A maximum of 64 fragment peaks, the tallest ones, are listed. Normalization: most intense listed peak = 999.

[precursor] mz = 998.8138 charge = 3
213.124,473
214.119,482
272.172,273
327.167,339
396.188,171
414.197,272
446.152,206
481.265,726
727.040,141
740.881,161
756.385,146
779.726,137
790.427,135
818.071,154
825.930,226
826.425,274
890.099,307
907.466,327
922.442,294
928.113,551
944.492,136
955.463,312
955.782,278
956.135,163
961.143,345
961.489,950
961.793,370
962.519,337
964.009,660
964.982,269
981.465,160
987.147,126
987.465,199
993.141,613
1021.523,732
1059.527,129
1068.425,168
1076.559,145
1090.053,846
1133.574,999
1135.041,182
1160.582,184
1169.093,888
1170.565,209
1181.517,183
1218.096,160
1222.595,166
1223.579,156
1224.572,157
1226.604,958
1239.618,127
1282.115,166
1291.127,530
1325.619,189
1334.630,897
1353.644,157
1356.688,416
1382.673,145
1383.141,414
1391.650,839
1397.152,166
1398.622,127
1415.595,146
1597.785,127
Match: (ac)-AVNSEDASHDLYAVQLYDQEYLRPR (confidence 0.99)
Mass error: +1.3 ppm | Matched intensity: 72% | Protein: Uncharacterized protein (pdam_00015710, A0A3M6TVH5) | Position in protein: 2-26 | Order taken from the database: A1-V2, Q15-L16, Q19-R23, P24-R25
Annotated peaks: b2 213.124, internal VN 214.119, y2 272.172, b3 327.167, b4-H2O 396.188, b4 414.197, internal NSED 446.152, y7^2+ 481.265, y11^2+ 740.881, y12^2+ 790.427, y13^2+ 825.930, y13^2+ 13C 826.425, y22^3+ 890.099, y14^2+ 907.466, y23^3+ 928.113, y7-NH3 944.492, y15^2+ 964.009, prec-NH3^3+ 993.141, y16^2+ 1021.523, y8-NH3 1059.527, b10 1068.425, y8 1076.559, y17^2+ 1090.053, y18^2+ 1133.574, y19-NH3^2+ 1160.582, y19^2+ 1169.093, b11 1181.517, y20-NH3^2+ 1218.096, y9-NH3 1222.595, y20^2+ 1226.604, y9 1239.618, y21-H2O^2+ 1282.115, y21^2+ 1291.127, y22-H2O^2+ 1325.619, y22^2+ 1334.630, b23-NH3^2+ 1353.644, y23-H2O^2+ 1382.673, y23-NH3^2+ 1383.141, y23^2+ 1391.650, b13 1415.595

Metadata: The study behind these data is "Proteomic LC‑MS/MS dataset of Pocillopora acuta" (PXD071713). Source species: Pocillopora acuta. For digestion, trypsin was used. Acquisition details: instrument Q Exactive HF, fragmentation HCD.